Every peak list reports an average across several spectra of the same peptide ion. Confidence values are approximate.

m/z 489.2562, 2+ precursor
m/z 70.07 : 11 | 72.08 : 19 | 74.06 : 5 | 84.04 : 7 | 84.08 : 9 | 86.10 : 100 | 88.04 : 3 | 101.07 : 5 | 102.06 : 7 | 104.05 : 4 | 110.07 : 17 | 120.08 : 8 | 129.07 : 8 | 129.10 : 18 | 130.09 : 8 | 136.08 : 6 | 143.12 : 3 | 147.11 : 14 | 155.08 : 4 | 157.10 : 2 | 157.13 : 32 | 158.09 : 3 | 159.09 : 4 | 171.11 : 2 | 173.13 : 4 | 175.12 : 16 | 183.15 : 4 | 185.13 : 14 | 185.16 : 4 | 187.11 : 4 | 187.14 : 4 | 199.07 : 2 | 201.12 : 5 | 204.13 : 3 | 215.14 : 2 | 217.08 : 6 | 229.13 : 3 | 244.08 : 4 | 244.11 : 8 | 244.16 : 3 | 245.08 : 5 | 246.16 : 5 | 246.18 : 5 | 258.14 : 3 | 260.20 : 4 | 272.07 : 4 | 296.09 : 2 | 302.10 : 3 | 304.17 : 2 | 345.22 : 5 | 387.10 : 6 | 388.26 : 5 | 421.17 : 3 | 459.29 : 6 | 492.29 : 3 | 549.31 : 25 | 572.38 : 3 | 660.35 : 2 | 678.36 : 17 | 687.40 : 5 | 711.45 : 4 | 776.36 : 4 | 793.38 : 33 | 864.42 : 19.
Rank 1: LAN[+0.9840]EGFVAR (prob. 99%)
Modifications: deamidation on N3
Molecular formula: C43H68N12O14
Calculated monoisotopic mass: 976.4978 Da
Matched intensity: 61%
Backbone bonds with an ion: 8 of 8
Protein match: Valine--tRNA ligase (valS, P07118)
Species: Escherichia coli
Residues the ladder does not order: none
Matched peaks:
175.12	y1+
246.16	y2+
345.22	y3+
492.29	y4+
549.31	y5+
678.36	y6+
793.38	y7+
864.42	y8+
185.13	b2+
158.09	y1-NH3+
229.13	y2-NH3+
660.35	y6-H2O+
776.36	y7-NH3+
157.13	a2+
143.12	internal VA-CO
171.11	internal VA
217.08	internal N[+0.9840]E-CO
245.08	internal N[+0.9840]E
302.10	internal N[+0.9840]EG
304.17	internal GFV
72.08	immonium V
84.04	immonium E-H2O
86.10	immonium L/I
102.06	immonium E
120.08	immonium F

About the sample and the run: Species of origin: Escherichia coli. Which fragmentation method? HCD.